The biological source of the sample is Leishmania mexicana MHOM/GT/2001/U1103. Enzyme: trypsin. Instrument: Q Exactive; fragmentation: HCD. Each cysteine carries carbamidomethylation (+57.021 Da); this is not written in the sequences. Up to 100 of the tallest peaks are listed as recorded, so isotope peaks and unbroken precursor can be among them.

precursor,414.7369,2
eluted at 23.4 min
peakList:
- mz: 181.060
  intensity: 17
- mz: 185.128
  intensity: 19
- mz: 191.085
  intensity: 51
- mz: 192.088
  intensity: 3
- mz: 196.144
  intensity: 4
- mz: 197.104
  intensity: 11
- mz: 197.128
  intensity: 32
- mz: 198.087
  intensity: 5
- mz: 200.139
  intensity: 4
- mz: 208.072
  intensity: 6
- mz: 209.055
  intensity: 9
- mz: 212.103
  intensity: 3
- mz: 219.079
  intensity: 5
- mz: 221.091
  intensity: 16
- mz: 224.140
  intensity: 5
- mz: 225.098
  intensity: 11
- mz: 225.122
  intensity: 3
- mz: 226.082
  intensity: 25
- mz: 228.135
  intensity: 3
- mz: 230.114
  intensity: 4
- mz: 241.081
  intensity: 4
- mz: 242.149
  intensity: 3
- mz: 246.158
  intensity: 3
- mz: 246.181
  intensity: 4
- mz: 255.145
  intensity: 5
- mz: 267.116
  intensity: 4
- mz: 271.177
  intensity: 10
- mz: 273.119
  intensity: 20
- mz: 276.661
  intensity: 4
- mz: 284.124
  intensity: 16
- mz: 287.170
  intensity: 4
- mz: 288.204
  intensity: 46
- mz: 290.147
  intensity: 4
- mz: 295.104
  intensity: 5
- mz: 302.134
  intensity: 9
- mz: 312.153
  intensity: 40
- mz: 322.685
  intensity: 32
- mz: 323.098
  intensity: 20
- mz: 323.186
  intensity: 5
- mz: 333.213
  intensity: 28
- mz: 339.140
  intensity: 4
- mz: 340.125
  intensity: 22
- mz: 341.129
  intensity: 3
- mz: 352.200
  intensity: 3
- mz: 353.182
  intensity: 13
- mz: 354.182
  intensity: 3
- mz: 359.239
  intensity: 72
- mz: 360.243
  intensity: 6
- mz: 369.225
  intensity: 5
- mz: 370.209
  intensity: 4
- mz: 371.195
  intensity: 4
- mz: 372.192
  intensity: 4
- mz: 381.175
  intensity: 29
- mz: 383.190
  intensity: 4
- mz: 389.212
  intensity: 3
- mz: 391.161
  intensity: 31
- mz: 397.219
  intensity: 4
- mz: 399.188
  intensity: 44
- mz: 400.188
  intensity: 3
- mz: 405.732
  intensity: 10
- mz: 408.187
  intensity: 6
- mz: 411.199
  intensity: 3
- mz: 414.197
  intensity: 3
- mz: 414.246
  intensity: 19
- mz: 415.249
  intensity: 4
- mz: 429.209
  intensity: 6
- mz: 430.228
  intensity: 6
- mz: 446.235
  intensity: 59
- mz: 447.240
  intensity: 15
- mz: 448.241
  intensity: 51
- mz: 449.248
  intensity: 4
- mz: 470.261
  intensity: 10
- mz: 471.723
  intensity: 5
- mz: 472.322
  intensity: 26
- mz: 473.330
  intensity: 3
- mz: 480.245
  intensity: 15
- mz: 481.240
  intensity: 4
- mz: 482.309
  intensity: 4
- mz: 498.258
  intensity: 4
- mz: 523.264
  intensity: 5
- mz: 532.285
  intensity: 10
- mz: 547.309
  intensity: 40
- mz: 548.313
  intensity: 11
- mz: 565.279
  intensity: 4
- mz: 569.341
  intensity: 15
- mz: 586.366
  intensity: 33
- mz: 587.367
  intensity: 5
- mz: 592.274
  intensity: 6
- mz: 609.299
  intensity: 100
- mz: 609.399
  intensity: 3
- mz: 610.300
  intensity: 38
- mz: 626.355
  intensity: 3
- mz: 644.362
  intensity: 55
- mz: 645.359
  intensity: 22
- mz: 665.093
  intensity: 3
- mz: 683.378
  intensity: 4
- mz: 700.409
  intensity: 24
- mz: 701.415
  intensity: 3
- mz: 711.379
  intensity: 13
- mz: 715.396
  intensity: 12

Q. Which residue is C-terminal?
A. Arginine, i.e. R.

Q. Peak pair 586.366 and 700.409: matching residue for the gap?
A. A difference of 114.043 is observed; it matches asparagine (N), residue mass 114.043.

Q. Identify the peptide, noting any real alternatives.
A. QNNLAIR (prob. 99%)

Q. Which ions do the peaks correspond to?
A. 225.098 [b2-H2O], 226.082 [b2-NH3], 271.177 [y2-NH3], 288.204 [y2], 339.140 [b3-H2O], 340.125 [b3-NH3], 341.129 [b3-NH3 M+1], 359.239 [y3], 360.243 [y3 M+1], 405.732 [precursor-H2O 2+], 472.322 [y4], 473.330 [y4 M+1], 523.264 [b5-H2O], 569.341 [y5-NH3], 586.366 [y5], 587.367 [y5 M+1], 683.378 [y6-NH3], 700.409 [y6], 701.415 [y6 M+1]

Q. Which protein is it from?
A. Uncharacterized protein (LMXM_27_1220, E9AZ25), residues 278 to 284.

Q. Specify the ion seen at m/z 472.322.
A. The peak at m/z 472.322 is the ion y4, which here means the last 4 residues (LAIR), charge 1+.

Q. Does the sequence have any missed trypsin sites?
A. It has none.

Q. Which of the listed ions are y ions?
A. y2, y3, y4, y5 and y6.